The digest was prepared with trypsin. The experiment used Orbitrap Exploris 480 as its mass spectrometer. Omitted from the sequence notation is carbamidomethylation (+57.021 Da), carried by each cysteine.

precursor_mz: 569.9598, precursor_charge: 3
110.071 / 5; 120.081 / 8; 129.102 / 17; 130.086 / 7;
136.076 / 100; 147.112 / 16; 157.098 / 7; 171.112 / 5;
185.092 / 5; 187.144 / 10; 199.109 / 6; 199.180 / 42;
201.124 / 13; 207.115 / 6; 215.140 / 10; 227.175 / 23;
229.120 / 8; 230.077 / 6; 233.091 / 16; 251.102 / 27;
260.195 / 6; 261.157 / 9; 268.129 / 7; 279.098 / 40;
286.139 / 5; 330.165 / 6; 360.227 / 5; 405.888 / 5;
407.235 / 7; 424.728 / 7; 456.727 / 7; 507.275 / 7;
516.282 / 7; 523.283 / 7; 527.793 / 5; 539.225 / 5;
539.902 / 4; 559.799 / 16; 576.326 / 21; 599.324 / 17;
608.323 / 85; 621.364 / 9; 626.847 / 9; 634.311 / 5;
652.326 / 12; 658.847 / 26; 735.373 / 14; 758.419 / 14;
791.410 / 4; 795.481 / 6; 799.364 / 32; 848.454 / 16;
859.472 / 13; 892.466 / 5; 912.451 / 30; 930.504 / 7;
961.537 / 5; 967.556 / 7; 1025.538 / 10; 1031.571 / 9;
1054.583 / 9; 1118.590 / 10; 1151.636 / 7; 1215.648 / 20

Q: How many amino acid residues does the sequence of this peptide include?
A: The peptide has 15 residues.

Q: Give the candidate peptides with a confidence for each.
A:
  YDITPSTATHTIM[+15.9949]LK [firm]

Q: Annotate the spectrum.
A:
136.076: imm(Y)
608.323: y11++
279.098: b2
251.102: a2
658.847: y12++
576.326: y11-CH4SO++
1215.648: y11
599.324: y11-H2O++
129.102: y1-H2O
147.112: y1
559.799: y10++
758.419: y6
859.472: y7
201.124: internal DI-CO
187.144: internal IT-CO
1118.590: y10
215.140: internal IT
621.364: y5
626.847: y12-CH4SO++
1031.571: y9
1054.583: y10-CH4SO
229.120: internal DI
157.098: internal PS-CO
516.282: y9++
268.129: internal TPS-H2O
930.504: y8
967.556: y9-CH4SO
130.086: y1-NH3
407.235: y3
1151.636: y11-CH4SO
507.275: y9-H2O++
330.165: internal DIT
260.195: y2
199.109: internal TP
185.092: internal PS
110.071: imm(H)
286.139: internal TPS
171.112: internal TP-CO

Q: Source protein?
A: Mitochondrial COX1 translation regulator PET309 (PET309, P32522), residues 410 to 424.